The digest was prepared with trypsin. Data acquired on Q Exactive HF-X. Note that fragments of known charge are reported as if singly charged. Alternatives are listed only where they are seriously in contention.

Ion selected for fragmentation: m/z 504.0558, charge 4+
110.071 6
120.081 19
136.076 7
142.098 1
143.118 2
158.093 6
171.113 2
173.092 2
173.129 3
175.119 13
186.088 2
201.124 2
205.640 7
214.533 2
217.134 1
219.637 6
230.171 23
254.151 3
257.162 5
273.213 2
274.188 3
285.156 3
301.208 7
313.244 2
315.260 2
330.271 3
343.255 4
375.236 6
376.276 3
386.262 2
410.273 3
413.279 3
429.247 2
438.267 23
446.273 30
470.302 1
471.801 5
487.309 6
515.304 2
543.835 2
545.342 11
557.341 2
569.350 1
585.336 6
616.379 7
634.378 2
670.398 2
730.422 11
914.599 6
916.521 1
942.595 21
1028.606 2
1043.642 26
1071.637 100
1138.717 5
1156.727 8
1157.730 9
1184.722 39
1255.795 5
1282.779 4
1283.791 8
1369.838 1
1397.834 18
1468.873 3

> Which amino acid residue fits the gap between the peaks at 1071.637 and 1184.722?
With a residue mass of 113.084, leucine or isoleucine (L/I) matches the gap of 113.085.

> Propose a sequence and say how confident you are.
* [TMT6plex]-AHFK[TMT6plex]ELVNAVATVR (near certain)

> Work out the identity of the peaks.
* 110.071 = imm H
* 120.081 = imm F
* 143.118 = AV-CO internal
* 158.093 = y1-NH3
* 171.113 = AV internal
* 173.092 = AT internal
* 173.129 = TV-CO internal
* 175.119 = y1
* 186.088 = NA internal
* 201.124 = TV internal
* 219.637 = b2++
* 230.171 = whole tag
* 257.162 = y2-NH3
* 273.213 = a1
* 274.188 = y2
* 285.156 = VNA internal
* 301.208 = b1
* 375.236 = y3
* 410.273 = a2
* 429.247 = y4-NH3
* 438.267 = b2
* 446.273 = y4
* 471.801 = b4++
* 487.309 = K[TMT6plex]E internal
* 545.342 = y5
* 557.341 = a3
* 585.336 = b3
* 616.379 = y6
* 634.378 = FK[TMT6plex]E internal
* 730.422 = y7
* 914.599 = a4
* 942.595 = b4
* 1043.642 = a5
* 1071.637 = b5
* 1156.727 = a6
* 1157.730 = a6 iso1
* 1184.722 = b6
* 1255.795 = a7
* 1283.791 = b7
* 1369.838 = a8
* 1397.834 = b8
* 1468.873 = b9

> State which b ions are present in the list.
b1, b2, b3, b4, b5, b6, b7, b8 and b9.